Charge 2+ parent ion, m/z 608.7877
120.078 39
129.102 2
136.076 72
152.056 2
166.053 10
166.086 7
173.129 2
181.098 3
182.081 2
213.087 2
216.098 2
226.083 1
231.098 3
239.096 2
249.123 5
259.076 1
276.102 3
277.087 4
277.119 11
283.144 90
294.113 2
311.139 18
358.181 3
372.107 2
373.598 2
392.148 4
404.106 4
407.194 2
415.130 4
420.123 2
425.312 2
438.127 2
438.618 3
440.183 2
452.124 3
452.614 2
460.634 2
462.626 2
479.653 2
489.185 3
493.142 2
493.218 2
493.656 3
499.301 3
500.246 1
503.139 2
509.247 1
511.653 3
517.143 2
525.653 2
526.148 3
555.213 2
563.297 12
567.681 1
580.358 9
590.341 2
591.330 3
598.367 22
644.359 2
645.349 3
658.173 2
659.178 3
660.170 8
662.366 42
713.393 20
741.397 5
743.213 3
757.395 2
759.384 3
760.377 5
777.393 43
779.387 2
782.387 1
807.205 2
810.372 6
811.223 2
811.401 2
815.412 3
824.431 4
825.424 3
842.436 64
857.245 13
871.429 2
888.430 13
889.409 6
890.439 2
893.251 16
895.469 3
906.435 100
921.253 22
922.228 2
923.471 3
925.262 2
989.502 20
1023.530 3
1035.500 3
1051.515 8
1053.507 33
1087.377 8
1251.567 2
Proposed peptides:
- YFEDVRLQM(+15.99)	confident
Mods: oxidation on M9
Precursor mass error: +1.2 ppm
Bond coverage: 8 of 8
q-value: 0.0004
Protein match: Eukaryotic elongation factor 2 kinase (EEF2K, O00418)
Position in protein: 181-189
Neutral mass: 1215.561 Da
Stretches of unproven order: none
Explained peaks: imm(F) 120.078, imm(Y) 136.076, y1 166.053, internal FE-CO 249.123, y2-H2O 276.102, y2-NH3 277.087, internal FE 277.119, a2 283.144, y2 294.113, b2 311.139, internal FED 392.148, y3 407.194, b3 440.183, y4-CH4SO 499.301, internal EDVR 500.246, b4 555.213, y4 563.297, y5-CH4SO 598.367, y5-NH3 645.349, y5 662.366, y6-CH4SO 713.393, y6-H2O 759.384, y6-NH3 760.377, y6 777.393, a6 782.387, b6 810.372, y7-CH4SO 842.436, y7-H2O 888.430, y7-NH3 889.409, a7 895.469, y7 906.435, b7 923.471, y8-CH4SO 989.502, a8 1023.530, y8-H2O 1035.500, b8 1051.515, y8 1053.507

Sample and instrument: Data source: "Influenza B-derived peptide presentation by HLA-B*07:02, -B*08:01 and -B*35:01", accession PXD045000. The sample was taken from Homo sapiens. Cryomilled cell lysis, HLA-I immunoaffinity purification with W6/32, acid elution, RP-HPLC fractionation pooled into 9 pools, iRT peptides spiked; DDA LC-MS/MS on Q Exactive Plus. Conditions of this sample: strain: C1R.B*35:01; material: B-lymphoblastoid cells; genotype: transfected with HLA-B*35:01; treatment: uninfected; extract: HLA class I peptides immunopurified with W6/32 antibody; fraction: pool 4. The peptides were not produced by a protease digestion step.